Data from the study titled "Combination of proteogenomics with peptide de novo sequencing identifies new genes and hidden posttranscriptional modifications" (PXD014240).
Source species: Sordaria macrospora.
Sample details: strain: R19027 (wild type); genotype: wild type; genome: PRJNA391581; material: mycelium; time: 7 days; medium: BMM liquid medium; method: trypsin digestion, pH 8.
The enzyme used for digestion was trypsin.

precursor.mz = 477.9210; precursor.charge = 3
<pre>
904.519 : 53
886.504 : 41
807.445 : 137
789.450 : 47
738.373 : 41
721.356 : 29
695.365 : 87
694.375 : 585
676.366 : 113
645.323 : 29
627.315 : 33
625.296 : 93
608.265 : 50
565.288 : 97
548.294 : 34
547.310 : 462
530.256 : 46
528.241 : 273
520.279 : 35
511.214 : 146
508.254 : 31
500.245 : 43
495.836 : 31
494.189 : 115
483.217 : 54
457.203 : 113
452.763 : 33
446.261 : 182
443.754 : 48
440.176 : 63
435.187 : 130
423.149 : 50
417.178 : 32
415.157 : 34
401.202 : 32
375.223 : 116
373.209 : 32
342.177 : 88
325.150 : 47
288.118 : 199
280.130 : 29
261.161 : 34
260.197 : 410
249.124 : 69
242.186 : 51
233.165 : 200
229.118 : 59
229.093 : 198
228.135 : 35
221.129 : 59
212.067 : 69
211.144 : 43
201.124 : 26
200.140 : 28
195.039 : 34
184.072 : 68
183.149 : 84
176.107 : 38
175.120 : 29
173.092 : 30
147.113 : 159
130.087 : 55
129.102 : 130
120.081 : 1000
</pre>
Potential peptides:
1) NNLDAPLFTADLK (99%)
Modifications: none; Calculated monoisotopic mass: 1430.7405 Da; Error: +0.4 ppm; Share of listed intensity explained: 85%; Bond coverage: 11 of 12; Observed mass: 1430.741 Da
Peaks accounted for: 120.08 imm. F; 694.38 y6; 547.31 y5; 260.20 y2; 528.24 b5; 233.17 int. LF-CO; 288.12 int. TAD; 229.09 b2; 446.26 y4; 147.11 y1; 511.21 b5-NH3; 129.10 y1-H2O; 435.19 int. FTAD; 375.22 y3; 676.37 y6-H2O; 457.20 b4; 625.30 b6; 342.18 b3; 183.15 int. PL-CO; 212.07 b2-NH3; 249.12 int. FT; 440.18 b4-NH3; 221.13 int. FT-CO; 229.12 int. LD; 130.09 y1-NH3; 904.52 y8; 242.19 y2-H2O; 608.27 b6-NH3; 443.75 y8-H2O^2+; 325.15 b3-NH3; 789.45 y7-H2O; 211.14 int. PL; 500.25 a5; 738.37 b7; 886.50 y8-H2O; 228.14 int. NL; 261.16 int. LF; 452.76 y8^2+; 401.20 int. TADL; 173.09 int. TA; 645.32 int. PLFTAD; 721.36 b7-NH3; 200.14 int. NL-CO; 201.12 int. LD-CO